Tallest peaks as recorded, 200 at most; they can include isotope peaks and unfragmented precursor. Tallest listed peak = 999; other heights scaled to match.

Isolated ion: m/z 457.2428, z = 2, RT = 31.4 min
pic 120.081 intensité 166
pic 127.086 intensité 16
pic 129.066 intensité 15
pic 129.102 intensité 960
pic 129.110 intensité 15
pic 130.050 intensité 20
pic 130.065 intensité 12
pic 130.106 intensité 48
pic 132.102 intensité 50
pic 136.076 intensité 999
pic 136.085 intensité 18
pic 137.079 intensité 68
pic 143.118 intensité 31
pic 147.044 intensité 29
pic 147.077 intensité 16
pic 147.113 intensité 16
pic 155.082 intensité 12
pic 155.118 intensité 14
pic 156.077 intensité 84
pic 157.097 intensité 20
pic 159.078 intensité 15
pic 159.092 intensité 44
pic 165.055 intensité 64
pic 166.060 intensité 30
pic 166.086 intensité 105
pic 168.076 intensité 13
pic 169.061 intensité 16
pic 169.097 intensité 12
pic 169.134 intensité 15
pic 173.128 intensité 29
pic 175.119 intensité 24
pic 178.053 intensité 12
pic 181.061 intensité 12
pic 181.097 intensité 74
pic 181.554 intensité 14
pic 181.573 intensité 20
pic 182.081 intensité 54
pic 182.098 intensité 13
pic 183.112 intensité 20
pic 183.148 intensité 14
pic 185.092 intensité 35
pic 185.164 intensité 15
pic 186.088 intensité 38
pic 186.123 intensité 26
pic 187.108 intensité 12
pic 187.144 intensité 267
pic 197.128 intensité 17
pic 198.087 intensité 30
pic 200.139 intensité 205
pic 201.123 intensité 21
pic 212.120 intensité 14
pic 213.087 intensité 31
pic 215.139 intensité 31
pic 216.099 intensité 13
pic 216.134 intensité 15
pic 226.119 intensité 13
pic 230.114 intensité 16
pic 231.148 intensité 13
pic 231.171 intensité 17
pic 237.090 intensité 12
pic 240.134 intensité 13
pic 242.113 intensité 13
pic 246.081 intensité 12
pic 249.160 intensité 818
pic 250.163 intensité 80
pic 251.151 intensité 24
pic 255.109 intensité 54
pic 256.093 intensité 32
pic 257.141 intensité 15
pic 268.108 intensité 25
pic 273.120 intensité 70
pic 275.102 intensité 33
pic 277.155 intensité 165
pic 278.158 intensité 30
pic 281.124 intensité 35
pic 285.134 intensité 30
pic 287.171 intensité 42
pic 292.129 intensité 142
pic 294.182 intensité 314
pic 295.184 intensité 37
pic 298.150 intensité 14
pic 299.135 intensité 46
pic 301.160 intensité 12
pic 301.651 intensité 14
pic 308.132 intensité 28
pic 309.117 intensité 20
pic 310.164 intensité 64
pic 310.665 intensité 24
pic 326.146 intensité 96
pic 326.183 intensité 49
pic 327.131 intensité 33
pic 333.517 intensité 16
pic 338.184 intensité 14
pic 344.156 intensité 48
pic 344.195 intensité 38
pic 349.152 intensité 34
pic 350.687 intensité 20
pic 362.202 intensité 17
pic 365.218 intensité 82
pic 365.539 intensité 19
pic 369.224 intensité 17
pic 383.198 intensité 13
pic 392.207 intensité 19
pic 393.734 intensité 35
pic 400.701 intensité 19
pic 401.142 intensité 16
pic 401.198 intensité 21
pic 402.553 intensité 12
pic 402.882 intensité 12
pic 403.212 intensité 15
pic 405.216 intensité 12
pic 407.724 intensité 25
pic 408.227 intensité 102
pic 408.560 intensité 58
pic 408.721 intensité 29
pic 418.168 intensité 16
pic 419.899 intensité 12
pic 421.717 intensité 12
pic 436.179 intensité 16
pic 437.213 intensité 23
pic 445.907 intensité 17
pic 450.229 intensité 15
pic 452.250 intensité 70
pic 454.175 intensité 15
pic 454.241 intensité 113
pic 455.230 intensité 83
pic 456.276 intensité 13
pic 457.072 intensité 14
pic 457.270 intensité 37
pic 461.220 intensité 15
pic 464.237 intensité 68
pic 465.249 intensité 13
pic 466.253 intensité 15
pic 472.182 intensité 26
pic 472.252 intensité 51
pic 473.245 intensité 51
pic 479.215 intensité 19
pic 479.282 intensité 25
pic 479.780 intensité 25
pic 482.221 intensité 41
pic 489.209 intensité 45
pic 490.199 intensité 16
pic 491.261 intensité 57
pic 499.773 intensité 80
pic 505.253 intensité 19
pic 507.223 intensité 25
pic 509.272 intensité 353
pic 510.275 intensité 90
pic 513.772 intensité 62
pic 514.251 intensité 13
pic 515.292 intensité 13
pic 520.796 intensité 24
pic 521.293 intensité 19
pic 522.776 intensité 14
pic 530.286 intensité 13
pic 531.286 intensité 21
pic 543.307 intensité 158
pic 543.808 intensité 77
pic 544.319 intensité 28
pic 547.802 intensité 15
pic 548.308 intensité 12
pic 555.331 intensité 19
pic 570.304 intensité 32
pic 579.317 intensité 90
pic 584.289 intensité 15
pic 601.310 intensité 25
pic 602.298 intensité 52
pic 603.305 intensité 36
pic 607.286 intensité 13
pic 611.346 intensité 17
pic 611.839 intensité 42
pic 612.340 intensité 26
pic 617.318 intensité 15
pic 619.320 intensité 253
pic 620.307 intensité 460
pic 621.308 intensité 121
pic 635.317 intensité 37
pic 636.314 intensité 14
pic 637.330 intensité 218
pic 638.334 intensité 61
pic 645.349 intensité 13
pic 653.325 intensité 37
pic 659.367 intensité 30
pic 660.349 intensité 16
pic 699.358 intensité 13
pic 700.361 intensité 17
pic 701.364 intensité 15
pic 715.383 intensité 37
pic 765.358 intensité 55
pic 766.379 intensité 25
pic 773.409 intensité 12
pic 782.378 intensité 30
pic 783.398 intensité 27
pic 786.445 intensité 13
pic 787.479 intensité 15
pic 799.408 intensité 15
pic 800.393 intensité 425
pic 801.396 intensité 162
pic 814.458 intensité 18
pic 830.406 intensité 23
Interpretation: IYQGSAKF
Conf.: secure
Formula: C43H64N10O12
Calculated mass: 912.4705 Da
Precursor error: +0.6 ppm
Cleavages seen: 7 of 7
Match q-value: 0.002
Protein's organism: Homo sapiens
Peak identities:
136.076 → imm(Y)
249.160 → a2
620.307 → b6
800.393 → y7
509.272 → y5
294.182 → y2
619.320 → y6-H2O
637.330 → y6
200.139 → internal AK
120.081 → imm(F)
277.155 → b2
801.396 → y7 M+1
292.129 → internal YQ
621.308 → b6 M+1
166.086 → y1
510.275 → y5 M+1
365.218 → y3
250.163 → a2 M+1
452.250 → y4
273.120 → internal QGS
137.079 → imm(Y) M+1
310.164 → y6-H2O 2+
638.334 → y6 M+1
491.261 → y5-H2O
255.109 → internal QGS-H2O
602.298 → b6-H2O
344.156 → internal QGSA
287.171 → internal SAK
186.088 → internal QG
344.195 → internal GSAK
295.184 → y2 M+1
603.305 → b6-H2O M+1
349.152 → internal YQG
782.378 → y7-H2O
278.158 → b2 M+1
198.087 → internal GSA-H2O
310.665 → y6-H2O 2+ M+1
400.701 → y7 2+
436.179 → internal YQGS
159.078 → internal SA
216.099 → internal GSA
405.216 → b3

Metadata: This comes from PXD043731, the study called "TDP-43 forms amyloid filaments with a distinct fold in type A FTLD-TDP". The sample was prepared from Homo sapiens. Proteins were subjected to digestion with chymotrypsin. Instrument = Orbitrap Eclipse; fragmentation = HCD.